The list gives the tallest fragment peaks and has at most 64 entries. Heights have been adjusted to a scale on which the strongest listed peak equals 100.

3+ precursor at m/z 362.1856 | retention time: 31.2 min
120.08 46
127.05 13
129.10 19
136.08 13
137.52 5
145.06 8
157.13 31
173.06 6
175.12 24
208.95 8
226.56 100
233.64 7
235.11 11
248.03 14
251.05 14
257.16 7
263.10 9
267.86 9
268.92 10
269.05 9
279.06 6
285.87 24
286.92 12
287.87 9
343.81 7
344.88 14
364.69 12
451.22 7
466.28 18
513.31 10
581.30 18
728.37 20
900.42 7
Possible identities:
1. ALGDFDYKR, 99%
Modified residues: none
Calculated mass: 1083.5349 Da
Intensity explained: 37%
Bonds covered: 5 of 8
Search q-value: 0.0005
Observed mass: 1083.535 Da
Identified fragments: 120.08 (imm F), 136.08 (imm Y), 157.13 (a2), 175.12 (y1), 233.64 (y3^2), 364.69 (y5^2), 466.28 (y3), 581.30 (y4), 728.37 (y5), 900.42 (y7)

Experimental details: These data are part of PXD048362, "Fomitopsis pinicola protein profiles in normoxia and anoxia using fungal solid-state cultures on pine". The sample analysed here came from Fomitopsis pinicola. The digestion used trypsin. Source instrument: Orbitrap Exploris 480.